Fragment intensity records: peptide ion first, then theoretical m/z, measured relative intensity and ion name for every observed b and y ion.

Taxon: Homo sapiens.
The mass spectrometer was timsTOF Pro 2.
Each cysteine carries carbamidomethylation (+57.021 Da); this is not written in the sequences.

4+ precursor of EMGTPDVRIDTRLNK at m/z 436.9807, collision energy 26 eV
1. 261.09 602 "b2"
2. 316.20 468 "y5²⁺"
3. 374.24 214 "y3"
4. 508.30 611 "y8²⁺"
5. 557.84 999 "y9²⁺"
6. 615.35 518 "y10²⁺"
7. 631.39 147 "y5"
8. 663.88 727 "y11²⁺"
9. 859.50 241 "y7"

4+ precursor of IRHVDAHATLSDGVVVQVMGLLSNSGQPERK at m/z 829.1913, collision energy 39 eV
1. 303.21 107 "y2"
2. 401.21 108 "y7²⁺"
3. 415.23 191 "b7²⁺"
4. 450.74 106 "b8²⁺"
5. 458.24 174 "y8²⁺"
6. 501.27 330 "b9²⁺"
7. 506.32 91 "b4"
8. 529.31 102 "y4"
9. 557.81 91 "b10²⁺"
10. 558.29 107 "y10²⁺"
11. 601.33 149 "b11²⁺"
12. 614.84 122 "y11²⁺"
13. 621.35 116 "b5"
14. 643.35 141 "y12²⁺"
15. 658.84 203 "b12²⁺"
16. 687.35 90 "b13²⁺"
17. 692.38 177 "b6"
18. 708.87 139 "y13²⁺"
19. 714.39 91 "y6"
20. 736.88 103 "b14²⁺"
21. 758.40 165 "y14²⁺"
22. 786.42 119 "b15²⁺"
23. 801.42 121 "y7"
24. 822.43 106 "y15²⁺"
25. 829.44 999 "b7"
26. 835.95 96 "b16²⁺"
27. 871.96 116 "y16²⁺"
28. 899.98 208 "b17²⁺"
29. 900.48 100 "b8"
30. 915.46 107 "y8"
31. 921.50 98 "y17²⁺"
32. 949.52 73 "b18²⁺"
33. 971.03 91 "y18²⁺"
34. 999.54 112 "y19²⁺"
35. 1001.53 36 "b9"
36. 1002.50 118 "y9"
37. 1015.04 113 "b19²⁺"
38. 1043.55 141 "b20²⁺"
39. 1057.06 161 "y20²⁺"
40. 1100.09 140 "b21²⁺"
41. 1100.57 121 "y21²⁺"
42. 1115.58 62 "y10"
43. 1157.12 138 "y22²⁺"
44. 1207.64 100 "y23²⁺"
45. 1228.66 52 "y11"
46. 1243.16 150 "y24²⁺"
47. 1285.69 93 "y12"
48. 1300.68 113 "b25²⁺"
49. 1393.22 42 "b27²⁺"
50. 1416.73 102 "y13"
51. 1515.79 68 "y14"

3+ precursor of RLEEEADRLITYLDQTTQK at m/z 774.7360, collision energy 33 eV
1. 275.17 759 "y2"
2. 477.27 428 "y4"
3. 605.33 999 "y5"
4. 657.32 819 "b5"
5. 663.85 706 "b11²⁺"
6. 720.35 654 "y6"
7. 745.39 203 "b12²⁺"
8. 843.38 481 "b7"
9. 859.44 766 "b14²⁺"
10. 897.97 428 "y15²⁺"
11. 962.49 390 "y16²⁺"
12. 973.99 563 "b16²⁺"
13. 1024.52 736 "b17²⁺"

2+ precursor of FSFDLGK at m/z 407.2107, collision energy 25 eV
1. 235.11 328 "b2"
2. 317.22 517 "y3"
3. 432.25 999 "y4"
4. 497.20 420 "b4"
5. 579.31 907 "y5"
6. 666.35 989 "y6"
7. 667.31 618 "b6"

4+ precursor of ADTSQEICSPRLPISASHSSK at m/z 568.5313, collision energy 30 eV
1. 288.12 449 "b3"
2. 321.18 533 "y3"
3. 457.24 417 "y9²⁺"
4. 458.24 511 "y4"
5. 545.27 333 "y5"
6. 616.30 613 "y6"
7. 632.25 44 "b6"
8. 640.36 564 "y12²⁺"
9. 683.88 999 "y13²⁺"
10. 703.34 621 "y7"
11. 745.34 231 "b7"
12. 763.89 737 "y14²⁺"
13. 816.42 275 "y8"
14. 820.43 515 "y15²⁺"
15. 884.95 338 "y16²⁺"
16. 905.37 271 "b8"
17. 907.44 453 "b17²⁺"
18. 913.47 164 "y9"
19. 948.98 142 "y17²⁺"
20. 1100.54 195 "y20²⁺"

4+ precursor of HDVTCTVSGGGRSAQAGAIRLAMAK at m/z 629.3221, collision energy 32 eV
1. 253.09 52 "b2"
2. 352.16 581 "b3"
3. 357.65 42 "b6²⁺"
4. 453.21 399 "b4"
5. 533.31 347 "y5"
6. 613.24 324 "b5"
7. 657.80 586 "b13²⁺"
8. 714.29 380 "b6"
9. 757.34 450 "b15²⁺"
10. 779.44 544 "y16²⁺"
11. 792.86 544 "b16²⁺"
12. 802.50 267 "y7"
13. 807.95 821 "y17²⁺"
14. 813.36 169 "b7"
15. 821.37 689 "b17²⁺"
16. 851.46 999 "y18²⁺"
17. 901.00 722 "y19²⁺"
18. 951.52 394 "y20²⁺"
19. 1001.59 417 "y10"
20. 1031.54 389 "y21²⁺"
21. 1082.06 164 "y22²⁺"
22. 1083.55 385 "b22²⁺"